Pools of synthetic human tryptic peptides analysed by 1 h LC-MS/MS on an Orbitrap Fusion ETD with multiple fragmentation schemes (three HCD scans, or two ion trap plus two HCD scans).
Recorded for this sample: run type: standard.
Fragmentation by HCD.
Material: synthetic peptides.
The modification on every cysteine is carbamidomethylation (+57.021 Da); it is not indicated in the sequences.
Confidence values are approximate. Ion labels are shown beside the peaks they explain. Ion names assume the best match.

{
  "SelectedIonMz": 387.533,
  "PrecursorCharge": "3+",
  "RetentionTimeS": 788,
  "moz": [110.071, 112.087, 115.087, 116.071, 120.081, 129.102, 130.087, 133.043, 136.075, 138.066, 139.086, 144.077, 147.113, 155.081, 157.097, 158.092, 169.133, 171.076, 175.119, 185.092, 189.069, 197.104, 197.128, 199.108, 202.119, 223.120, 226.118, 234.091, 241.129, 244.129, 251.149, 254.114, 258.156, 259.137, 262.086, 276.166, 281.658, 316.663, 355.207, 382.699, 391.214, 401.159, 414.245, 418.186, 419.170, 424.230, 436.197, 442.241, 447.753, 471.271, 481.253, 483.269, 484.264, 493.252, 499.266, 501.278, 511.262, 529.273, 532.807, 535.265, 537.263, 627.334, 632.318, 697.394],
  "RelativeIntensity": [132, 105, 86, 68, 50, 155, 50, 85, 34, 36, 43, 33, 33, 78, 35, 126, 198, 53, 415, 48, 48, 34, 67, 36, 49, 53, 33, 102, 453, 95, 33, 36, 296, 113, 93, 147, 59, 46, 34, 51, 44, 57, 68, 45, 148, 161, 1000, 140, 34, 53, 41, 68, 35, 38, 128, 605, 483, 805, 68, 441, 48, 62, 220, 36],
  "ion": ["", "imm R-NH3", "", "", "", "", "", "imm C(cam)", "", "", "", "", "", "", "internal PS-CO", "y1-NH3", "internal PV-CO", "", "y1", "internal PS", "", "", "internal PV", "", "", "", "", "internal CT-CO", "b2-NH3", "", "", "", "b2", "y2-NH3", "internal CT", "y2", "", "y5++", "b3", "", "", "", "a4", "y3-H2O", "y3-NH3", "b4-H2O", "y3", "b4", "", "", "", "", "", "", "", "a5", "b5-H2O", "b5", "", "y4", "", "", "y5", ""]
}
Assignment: TRPSSPVCTR (0.99)
Mods: only the fixed ones; Formula: C46H81N17O16S; Theoretical neutral mass: 1159.5768 Da; Cleavages seen: 8 of 9; Observed mass: 1159.577 Da